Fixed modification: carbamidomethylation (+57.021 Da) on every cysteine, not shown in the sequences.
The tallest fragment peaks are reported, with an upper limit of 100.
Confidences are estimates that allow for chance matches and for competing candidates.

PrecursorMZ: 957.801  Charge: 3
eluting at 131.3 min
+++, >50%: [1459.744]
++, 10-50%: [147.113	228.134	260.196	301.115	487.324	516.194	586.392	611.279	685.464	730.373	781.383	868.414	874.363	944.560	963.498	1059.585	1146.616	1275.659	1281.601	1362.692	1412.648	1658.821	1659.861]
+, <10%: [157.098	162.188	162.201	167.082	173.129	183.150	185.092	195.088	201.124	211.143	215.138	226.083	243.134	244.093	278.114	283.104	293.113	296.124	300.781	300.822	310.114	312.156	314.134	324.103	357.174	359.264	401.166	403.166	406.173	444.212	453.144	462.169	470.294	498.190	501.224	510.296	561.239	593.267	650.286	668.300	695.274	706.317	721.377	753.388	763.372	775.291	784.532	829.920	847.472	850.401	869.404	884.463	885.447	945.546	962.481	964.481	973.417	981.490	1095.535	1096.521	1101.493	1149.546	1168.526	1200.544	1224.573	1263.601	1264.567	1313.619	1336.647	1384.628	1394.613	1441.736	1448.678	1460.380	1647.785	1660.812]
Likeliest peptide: GHDSTLGLSLNEGMPSESDCVVVQVLK
Posterior probability: 99%
Other possibilities: n/a
Modified residues: only the fixed ones | Chemical formula: C120H199N33O44S2 | Bonds covered: 24 of 26 | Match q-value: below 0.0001 | Observed mass: 2870.381 Da | Order not shown by the fragments: G1-H2, S4-T5
Interpreted peaks: 147.113 (y1), 157.098 (PS-CO internal), 167.082 (PS-H2O internal), 173.129 (LS-CO internal), 185.092 (PS internal), 195.088 (b2), 201.124 (LS internal), 215.138 (TL internal), 226.083 (NE-H2O internal), 228.134 (LN internal), 244.093 (NE internal), 260.196 (y2), 283.104 (NEG-H2O internal), 296.124 (PSE-H2O internal), 301.115 (NEG internal), 310.114 (b3), 314.134 (PSE internal), 357.174 (LNE internal), 359.264 (y3), 401.166 (PSES internal), 444.212 (SLNE internal), 470.294 (y4-NH3), 487.324 (y4), 498.190 (b5), 516.194 (PSESD internal), 586.392 (y5), 593.267 (b6-H2O), 611.279 (b6), 650.286 (b7-H2O), 668.300 (b7), 685.464 (y6), 721.377 (y13-H2O²⁺), 730.373 (y13²⁺), 753.388 (a8), 763.372 (b8-H2O), 781.383 (b8), 784.532 (y7), 850.401 (b9-H2O), 868.414 (b9), 944.560 (y8), 981.490 (b10), 1059.585 (y9), 1095.535 (b11), 1146.616 (y10), 1224.573 (b12), 1263.601 (b13-H2O), 1275.659 (y11), 1281.601 (b13), 1362.692 (y12), 1412.648 (b14), 1441.736 (y13-H2O), 1459.744 (y13)

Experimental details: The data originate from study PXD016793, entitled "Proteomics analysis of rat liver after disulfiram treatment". Derived from Rattus norvegicus. Conditions of this sample: strain: Sprague-Dawley; material: liver; treatment: disulfiram; dose: 100 mg/kg body weight; medium: standard diet; time: 12 weeks. The digest was prepared with trypsin. Instrument: Q Exactive; fragmentation: HCD.